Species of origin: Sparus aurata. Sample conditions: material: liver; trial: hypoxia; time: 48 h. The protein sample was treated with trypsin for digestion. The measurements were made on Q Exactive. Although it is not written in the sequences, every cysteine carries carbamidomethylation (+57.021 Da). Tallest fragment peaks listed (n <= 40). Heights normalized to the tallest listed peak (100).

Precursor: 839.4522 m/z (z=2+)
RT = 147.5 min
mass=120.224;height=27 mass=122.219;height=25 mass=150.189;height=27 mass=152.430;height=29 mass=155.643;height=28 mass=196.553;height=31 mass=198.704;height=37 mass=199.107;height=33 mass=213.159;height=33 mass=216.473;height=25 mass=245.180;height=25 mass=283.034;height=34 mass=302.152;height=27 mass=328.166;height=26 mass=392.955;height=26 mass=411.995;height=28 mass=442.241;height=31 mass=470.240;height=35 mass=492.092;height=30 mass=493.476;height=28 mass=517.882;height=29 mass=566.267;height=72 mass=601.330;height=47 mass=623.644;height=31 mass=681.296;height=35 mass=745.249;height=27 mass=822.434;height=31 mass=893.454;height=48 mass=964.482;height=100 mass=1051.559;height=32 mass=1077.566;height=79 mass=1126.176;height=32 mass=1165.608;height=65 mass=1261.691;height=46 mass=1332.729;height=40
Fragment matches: 199.107: b2 | 213.159: internal VL | 328.166: b3-H2O | 470.240: b5-H2O | 566.267: y4 | 601.330: b6 | 681.296: y5 | 893.454: y7 | 964.482: y8 | 1077.566: y9 | 1261.691: y11 | 1332.729: y12
First choice: PTFAALLAVLDNYNR
Posterior probability: 99%
Modified residues: none
Calculated mass: 1676.8886 Da
Error: +0.7 ppm
Intensity explained: 46%
Taxon: Sparus aurata
Precursor neutral mass: 1676.890 Da
Residues whose order the peaks leave open: P1-T2, A5-L6, V9-L10, N12-R15